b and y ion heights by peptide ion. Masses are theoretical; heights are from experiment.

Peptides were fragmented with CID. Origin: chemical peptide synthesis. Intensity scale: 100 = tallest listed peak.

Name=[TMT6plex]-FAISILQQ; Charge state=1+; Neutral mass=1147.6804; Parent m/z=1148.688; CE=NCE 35
377.239(5) b1
448.276(17) b2
561.360(36) b3
648.392(35) b4
701.419(1) y6
761.476(58) b5
772.456(1) y7
874.560(91) b6
1002.619(100) b7
$$$$

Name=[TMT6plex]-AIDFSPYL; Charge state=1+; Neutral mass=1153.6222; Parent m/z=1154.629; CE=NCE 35
392.218(1) y3
414.291(8) b2
529.318(69) b3
676.387(40) b4
763.419(100) b5
854.429(1) y7
860.472(4) b6
1023.535(41) b7
$$$$

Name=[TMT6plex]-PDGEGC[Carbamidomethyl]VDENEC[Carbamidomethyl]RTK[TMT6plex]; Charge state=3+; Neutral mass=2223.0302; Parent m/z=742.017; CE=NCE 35
317.216(1) y3++
376.276(10) y1
397.231(26) y4++
442.250(48) b2
461.753(2) y5++
477.323(15) y2
499.271(3) b3
518.774(18) y6++
583.295(100) y7++
628.314(15) b4
633.424(2) y3
640.809(5) y8++
685.335(6) b5
690.343(6) y9++
770.358(2) y10++
793.455(3) y4
798.869(30) y11++
845.366(9) b6
863.390(3) y12++
874.364(6) b13++
891.901(99) y13++
922.498(1) y5
924.888(3) b14++
944.435(7) b7
949.414(5) y14++
1036.541(25) y6
1059.461(46) b8
1165.583(5) y7
1188.504(9) b9
1280.610(2) y8
1302.547(2) b10
1431.590(5) b11
$$$$